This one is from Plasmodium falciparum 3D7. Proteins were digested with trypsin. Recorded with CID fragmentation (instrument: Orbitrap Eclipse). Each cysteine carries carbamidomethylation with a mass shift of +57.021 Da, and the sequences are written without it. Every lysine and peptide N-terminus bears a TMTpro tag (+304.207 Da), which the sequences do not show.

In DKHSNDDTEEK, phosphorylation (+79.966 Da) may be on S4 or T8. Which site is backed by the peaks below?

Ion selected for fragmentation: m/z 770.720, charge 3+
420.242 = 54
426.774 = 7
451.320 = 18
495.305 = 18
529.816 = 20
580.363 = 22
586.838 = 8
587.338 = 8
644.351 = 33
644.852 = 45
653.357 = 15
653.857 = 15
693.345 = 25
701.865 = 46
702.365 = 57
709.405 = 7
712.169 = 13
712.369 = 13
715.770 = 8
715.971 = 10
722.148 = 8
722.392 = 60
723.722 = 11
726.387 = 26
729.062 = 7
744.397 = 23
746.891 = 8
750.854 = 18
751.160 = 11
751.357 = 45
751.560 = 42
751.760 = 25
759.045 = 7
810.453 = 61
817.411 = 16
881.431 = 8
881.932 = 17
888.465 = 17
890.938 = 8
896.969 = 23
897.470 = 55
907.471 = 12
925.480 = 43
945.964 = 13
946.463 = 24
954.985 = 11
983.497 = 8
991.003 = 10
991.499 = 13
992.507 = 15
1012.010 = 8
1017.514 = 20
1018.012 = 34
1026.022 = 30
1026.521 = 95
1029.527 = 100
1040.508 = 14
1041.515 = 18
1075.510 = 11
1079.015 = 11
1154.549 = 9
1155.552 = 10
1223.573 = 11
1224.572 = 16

It is on S4, making the peptide DKHS[+79.9663]NDDTEEK. b6++ at 693.345, y4+ at 810.453 and y5+ at 925.480 can be matched with the modification on S4, but not with it on T8.

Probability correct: 0.99
Fragment ions: 420.242 [b1+], 426.774 [b2++], 451.320 [y1+], 495.305 [b3++], 529.816 [b4-H3PO4++], 580.363 [y2+], 586.838 [b5-H3PO4++], 587.338 [b5-H3PO4++ M+1], 644.351 [b6-H3PO4++], 644.852 [b6-H3PO4++ M+1], 693.345 [b6++], 701.865 [b7-H3PO4++], 702.365 [b7-H3PO4++ M+1], 709.405 [y3+], 750.854 [b7++], 810.453 [y4+], 881.431 [b10-H3PO4++], 896.969 [y10-H3PO4++], 907.471 [y5-H2O+], 925.480 [y5+], 945.964 [y10++], 946.463 [y10++ M+1], 1040.508 [y6+], 1041.515 [y6+ M+1], 1154.549 [y7+], 1155.552 [y7+ M+1], 1223.573 [y8-H3PO4+], 1224.572 [y8-H3PO4+ M+1]